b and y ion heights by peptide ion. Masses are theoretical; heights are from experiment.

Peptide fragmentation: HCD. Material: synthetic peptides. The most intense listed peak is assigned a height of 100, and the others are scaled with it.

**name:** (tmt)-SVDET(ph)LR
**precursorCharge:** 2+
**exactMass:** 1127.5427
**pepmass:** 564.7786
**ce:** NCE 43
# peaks
175.119 ... 100% y1
288.203 ... 40% y2
317.202 ... 29% b1
416.271 ... 20% b2
531.298 ... 97% b3
660.340 ... 24% b4

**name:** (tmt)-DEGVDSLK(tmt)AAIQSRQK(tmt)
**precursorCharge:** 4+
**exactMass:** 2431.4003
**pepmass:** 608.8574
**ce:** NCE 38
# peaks
330.721 ... 3% y3²⁺
345.197 ... 65% b1
374.237 ... 5% y4²⁺
376.276 ... 73% y1
438.267 ... 3% y5²⁺
474.240 ... 24% b2
494.809 ... 3% y6²⁺
496.652 ... 5% y9³⁺
504.334 ... 32% y2
530.327 ... 8% y7²⁺
531.261 ... 35% b3
534.347 ... 8% y10³⁺
563.358 ... 100% y11³⁺
565.846 ... 14% y8²⁺
601.700 ... 5% y12³⁺
630.330 ... 22% b4
634.723 ... 3% y13³⁺
651.869 ... 38% b8²⁺
653.730 ... 14% y14³⁺
687.387 ... 43% b9²⁺
696.744 ... 24% y15³⁺
722.906 ... 41% b10²⁺
744.475 ... 8% y9²⁺
745.357 ... 65% b5
779.448 ... 14% b11²⁺
832.389 ... 19% b6
843.477 ... 5% b12²⁺
844.533 ... 8% y11²⁺
875.526 ... 5% y5
902.046 ... 5% y12²⁺
945.473 ... 8% b7
1130.684 ... 11% y8

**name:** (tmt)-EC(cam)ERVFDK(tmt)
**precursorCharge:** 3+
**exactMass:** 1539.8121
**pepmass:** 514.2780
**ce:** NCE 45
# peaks
319.689 ... 1% y3²⁺
359.213 ... 42% b1
376.276 ... 100% y1
402.697 ... 25% b4²⁺
447.274 ... 6% y5²⁺
452.231 ... 4% b5²⁺
491.303 ... 34% y2
519.243 ... 47% b2
525.766 ... 3% b6²⁺
583.279 ... 19% b7²⁺
591.811 ... 8% y7²⁺
638.371 ... 47% y3
648.286 ... 33% b3
737.440 ... 20% y4
1165.551 ... 3% b7

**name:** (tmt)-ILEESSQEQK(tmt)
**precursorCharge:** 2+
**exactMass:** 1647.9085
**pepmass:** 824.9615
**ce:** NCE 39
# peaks
343.254 ... 79% b1
376.276 ... 100% y1
456.338 ... 37% b2
504.334 ... 57% y2
585.381 ... 46% b3
633.377 ... 22% y3
714.424 ... 38% b4
761.435 ... 14% y4
801.456 ... 15% b5
848.468 ... 16% y5
888.488 ... 12% b6
935.500 ... 23% y6
1016.546 ... 7% b7
1064.542 ... 15% y7
1145.589 ... 17% b8
1193.585 ... 10% y8
1273.647 ... 10% b9
1306.669 ... 17% y9

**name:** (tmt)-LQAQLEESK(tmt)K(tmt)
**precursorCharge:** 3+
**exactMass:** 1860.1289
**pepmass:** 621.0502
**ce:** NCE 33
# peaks
343.254 ... 50% b1
376.276 ... 50% y1
410.786 ... 100% y3²⁺
475.308 ... 50% y4²⁺
759.948 ... 50% y9²⁺

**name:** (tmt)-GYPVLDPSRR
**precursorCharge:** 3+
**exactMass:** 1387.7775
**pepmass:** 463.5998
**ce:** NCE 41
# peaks
166.114 ... 1% y2²⁺
175.119 ... 50% y1
209.630 ... 3% y3²⁺
258.156 ... 89% y4²⁺
287.192 ... 27% b1
331.220 ... 2% y2
418.252 ... 6% y3
450.255 ... 100% b2
470.272 ... 4% y8²⁺
515.305 ... 17% y4
547.308 ... 8% b3
551.804 ... 1% y9²⁺
630.332 ... 2% y5
646.376 ... 19% b4
743.416 ... 1% y6
759.460 ... 2% b5
874.487 ... 7% b6

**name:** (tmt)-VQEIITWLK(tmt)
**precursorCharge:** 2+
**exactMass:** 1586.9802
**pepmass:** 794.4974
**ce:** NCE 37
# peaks
329.239 ... 66% b1
376.276 ... 80% y1
457.297 ... 40% b2
489.360 ... 51% y2
586.340 ... 100% b3
675.439 ... 47% y3
699.424 ... 84% b4
776.487 ... 71% y4
812.508 ... 63% b5
889.571 ... 48% y5
913.556 ... 51% b6
1002.655 ... 23% y6
1099.635 ... 13% b7
1131.698 ... 15% y7
1212.719 ... 17% b8
1259.756 ... 31% y8

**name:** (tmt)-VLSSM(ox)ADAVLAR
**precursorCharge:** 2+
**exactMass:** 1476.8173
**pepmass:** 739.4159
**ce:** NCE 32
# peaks
175.119 ... 31% y1
246.156 ... 3% y2
329.239 ... 57% b1
359.240 ... 4% y3
442.323 ... 29% b2
458.309 ... 3% y4
475.242 ... 10% y9²⁺
529.346 ... 100% y5
616.387 ... 8% b4
644.373 ... 4% y6
715.410 ... 9% y7
763.422 ... 4% b5
834.459 ... 2% b6
862.445 ... 2% y8
949.486 ... 22% b7
1020.523 ... 9% b8
1036.509 ... 10% y10
1119.592 ... 8% b9
1149.593 ... 16% y11
1232.676 ... 4% b10
1303.713 ... 4% b11

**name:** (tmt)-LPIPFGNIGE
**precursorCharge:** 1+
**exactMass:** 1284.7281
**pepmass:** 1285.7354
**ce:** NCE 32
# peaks
318.166 ... 2% y3
343.254 ... 78% b1
440.307 ... 38% b2
489.230 ... 3% y5
553.391 ... 100% b3
636.299 ... 3% y6
733.352 ... 72% y7
797.512 ... 15% b5
846.436 ... 4% y8
854.534 ... 9% b6
943.488 ... 23% y9
968.577 ... 25% b7
1081.661 ... 12% b8
1138.682 ... 4% b9

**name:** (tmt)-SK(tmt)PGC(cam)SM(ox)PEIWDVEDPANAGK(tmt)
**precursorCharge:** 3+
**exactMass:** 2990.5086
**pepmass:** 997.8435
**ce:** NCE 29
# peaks
317.202 ... 3% b1
337.734 ... 3% b2²⁺
376.276 ... 8% y1
393.737 ... 8% y6²⁺
433.297 ... 21% y2
451.251 ... 1% y7²⁺
494.786 ... 3% b5²⁺
504.334 ... 15% y3
538.302 ... 8% b6²⁺
611.820 ... 18% b7²⁺
618.377 ... 15% y4
660.346 ... 1% b8²⁺
674.460 ... 13% b2
689.414 ... 9% y5
715.859 ... 1% y11²⁺
724.868 ... 40% b9²⁺
772.401 ... 1% y12²⁺
781.410 ... 28% b10²⁺
786.467 ... 100% y6
874.449 ... 6% b11²⁺
885.449 ... 1% y14²⁺
901.494 ... 21% y7
931.963 ... 28% b12²⁺
981.497 ... 7% b13²⁺
988.565 ... 3% b5
1030.537 ... 25% y8
1046.018 ... 6% b14²⁺
1075.597 ... 6% b6
1103.532 ... 16% b15²⁺
1129.605 ... 15% y9
1222.632 ... 9% b7
1244.632 ... 16% y10
1430.711 ... 15% y11
1448.728 ... 3% b9
1543.795 ... 3% y12
1561.812 ... 2% b10
1769.891 ... 3% y14

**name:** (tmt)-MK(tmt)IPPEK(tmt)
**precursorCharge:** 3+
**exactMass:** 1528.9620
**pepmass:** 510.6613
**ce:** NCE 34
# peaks
301.689 ... 7% y3²⁺
350.216 ... 32% y4²⁺
359.738 ... 33% b2²⁺
361.211 ... 4% b1
376.276 ... 16% y1
416.280 ... 100% b3²⁺
464.806 ... 4% b4²⁺
505.318 ... 7% y2
577.854 ... 5% b6²⁺
585.387 ... 6% y6²⁺
602.371 ... 23% y3
699.424 ... 59% y4
718.469 ... 7% b2
812.508 ... 2% y5
831.553 ... 10% b3

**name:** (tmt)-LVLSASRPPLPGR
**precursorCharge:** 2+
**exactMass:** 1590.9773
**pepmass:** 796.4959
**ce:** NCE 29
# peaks
175.119 ... 44% y1
232.140 ... 3% y2
329.193 ... 31% y3
343.254 ... 98% b1
442.323 ... 73% b2
475.780 ... 2% y9²⁺
478.808 ... 8% b7²⁺
519.296 ... 6% y10²⁺
539.330 ... 6% y5
555.407 ... 38% b3
575.838 ... 4% y11²⁺
625.372 ... 5% y12²⁺
632.403 ... 13% b10²⁺
636.383 ... 100% y6
642.439 ... 21% b4
709.440 ... 28% b12²⁺
713.476 ... 19% b5
800.508 ... 11% b6
879.516 ... 5% y8
950.553 ... 6% y9
956.609 ... 44% b7
1037.585 ... 12% y10
1150.669 ... 20% y11
1249.738 ... 20% y12
1417.873 ... 37% b12

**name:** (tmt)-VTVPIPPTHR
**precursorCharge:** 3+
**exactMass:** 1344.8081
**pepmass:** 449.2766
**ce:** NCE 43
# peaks
175.119 ... 47% y1
255.643 ... 9% y4²⁺
304.169 ... 8% y5²⁺
312.178 ... 7% y2
329.239 ... 23% b1
413.226 ... 9% y3
430.286 ... 79% b2
510.278 ... 42% y4
529.355 ... 100% b3
607.331 ... 40% y5
626.407 ... 3% b4
739.492 ... 2% b5

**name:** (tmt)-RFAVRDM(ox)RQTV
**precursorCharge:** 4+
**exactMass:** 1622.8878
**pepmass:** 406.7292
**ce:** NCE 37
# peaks
118.086 ... 33% y1
193.639 ... 56% b1²⁺
219.134 ... 21% y2
267.173 ... 5% b2²⁺
287.187 ... 38% b5³⁺
302.692 ... 23% b3²⁺
325.529 ... 100% b6³⁺
347.193 ... 6% y3
352.226 ... 23% b4²⁺
374.541 ... 9% b7³⁺
426.575 ... 27% b8³⁺
430.277 ... 5% b5²⁺
469.261 ... 8% b9³⁺
487.790 ... 26% b6²⁺
503.294 ... 30% y4
561.308 ... 12% b7²⁺